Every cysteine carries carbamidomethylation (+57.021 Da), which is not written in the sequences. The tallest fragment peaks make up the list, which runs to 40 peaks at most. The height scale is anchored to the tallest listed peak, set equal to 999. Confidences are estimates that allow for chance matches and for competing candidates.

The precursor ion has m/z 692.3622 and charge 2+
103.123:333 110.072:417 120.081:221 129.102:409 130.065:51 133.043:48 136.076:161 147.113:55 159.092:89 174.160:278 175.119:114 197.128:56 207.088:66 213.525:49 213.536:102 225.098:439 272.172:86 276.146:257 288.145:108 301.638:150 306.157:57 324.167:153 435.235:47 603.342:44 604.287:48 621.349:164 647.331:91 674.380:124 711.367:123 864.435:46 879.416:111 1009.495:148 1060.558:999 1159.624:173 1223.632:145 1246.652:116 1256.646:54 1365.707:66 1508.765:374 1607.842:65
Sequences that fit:
* HSVPVFIWNER (firm)
PTMs: none; Formula: C65H94N18O16; Calculated monoisotopic mass: 1382.7095 Da; Precursor error: +0.2 ppm; Explained intensity: 45%; Observed mass: 1382.710 Da
Peaks accounted for: Imm-H at 110.072; Imm-F at 120.081; Imm-W at 159.092; y_1+ at 175.119; VP internal at 197.128; b_2-H2O+ at 207.088; b_2+ at 225.098; b_3-H2O+ at 306.157; b_3+ at 324.167; y_4+ at 604.287; y_6+ at 864.435; y_8+ at 1060.558; y_9+ at 1159.624; y_10+ at 1246.652

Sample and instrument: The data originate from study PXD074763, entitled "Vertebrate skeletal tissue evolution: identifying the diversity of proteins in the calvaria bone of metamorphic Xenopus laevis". The sample material stems from Xenopus laevis. Experimental condition: material: calvaria bone (frontoparietal); time: stage NF60 (metamorphic tadpole). The sample was digested using trypsin. Mass spectrometer: Q Exactive HF-X. Fragment m/z values are singly charged equivalents where a charge could be assigned, and as recorded otherwise.